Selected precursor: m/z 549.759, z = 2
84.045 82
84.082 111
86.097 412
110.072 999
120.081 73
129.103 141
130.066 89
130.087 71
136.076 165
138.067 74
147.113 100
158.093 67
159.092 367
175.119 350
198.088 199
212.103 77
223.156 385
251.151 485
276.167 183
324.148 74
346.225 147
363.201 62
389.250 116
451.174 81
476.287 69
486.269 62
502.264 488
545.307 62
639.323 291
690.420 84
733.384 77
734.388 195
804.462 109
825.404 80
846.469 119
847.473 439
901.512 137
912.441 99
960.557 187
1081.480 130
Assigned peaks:
84.045: imm. E-H2O
110.072: imm. H
158.093: y1-NH3
159.092: imm. W
175.119: y1
276.167: y2
502.264: y4
639.323: y5
825.404: y6
912.441: y7
Peptide call: WSWHPETR
Probability correct: 0.99
Modifications: none | Share of listed intensity explained: 40% | Bonds covered: 6 of 7 | Observed mass: 1097.503 Da | Order taken from the database: P5-E6

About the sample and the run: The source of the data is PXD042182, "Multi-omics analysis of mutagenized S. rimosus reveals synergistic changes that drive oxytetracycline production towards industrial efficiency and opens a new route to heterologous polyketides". Derived from Streptomyces rimosus subsp. rimosus. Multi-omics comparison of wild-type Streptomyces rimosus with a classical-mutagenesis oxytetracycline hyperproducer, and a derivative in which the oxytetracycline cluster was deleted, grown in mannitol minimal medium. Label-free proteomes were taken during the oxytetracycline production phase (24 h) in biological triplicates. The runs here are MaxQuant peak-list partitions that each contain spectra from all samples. Sample details: material: cells. The enzyme used for digestion was trypsin. The experiment used Q Exactive HF as its mass spectrometer. Where isotope peaks gave a fragment's charge, it was converted to its singly charged m/z.